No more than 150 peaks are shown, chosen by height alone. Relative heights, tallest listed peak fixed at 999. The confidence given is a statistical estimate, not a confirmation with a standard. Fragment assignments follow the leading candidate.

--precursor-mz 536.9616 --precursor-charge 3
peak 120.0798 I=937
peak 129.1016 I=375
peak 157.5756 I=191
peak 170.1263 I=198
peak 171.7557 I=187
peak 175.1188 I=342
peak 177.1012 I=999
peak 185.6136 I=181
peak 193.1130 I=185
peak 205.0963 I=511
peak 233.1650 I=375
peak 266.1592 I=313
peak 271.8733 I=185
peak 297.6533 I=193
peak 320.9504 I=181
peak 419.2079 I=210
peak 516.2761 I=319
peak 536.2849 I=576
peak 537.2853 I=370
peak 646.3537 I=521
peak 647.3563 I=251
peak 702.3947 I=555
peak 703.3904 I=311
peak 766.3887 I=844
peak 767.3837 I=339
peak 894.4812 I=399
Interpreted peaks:
175.1188	y1 +R
766.3887	y6
894.4812	y7 +K
516.2761	y8 2+ +H
646.3537	y10 2+ +FI
205.0963	b2 +GF
702.3947	y6-CH4SO
177.1012	a2
266.1592	internal HK
120.0798	imm F
Assignment: GFLFIHKPAM[+15.9949]YIR (confidence 0.99)
Formula: C78H117N19O16S
Precursor error: -1.0 ppm
Share of listed intensity explained: 57%
Cleavages seen: 6 of 12
Protein: FACT complex subunit SSRP1-A (hmg-4, P41848)
Residues: 358-370
Neutral mass: 1607.863 Da
Order taken from the database: G1-F2, F4-I5, P8-I12

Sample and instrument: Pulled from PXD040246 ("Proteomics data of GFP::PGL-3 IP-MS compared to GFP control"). Species of origin: Caenorhabditis elegans. Enzymatic digestion was performed using trypsin. Instrument: Orbitrap Exploris 480 (fragmentation by HCD).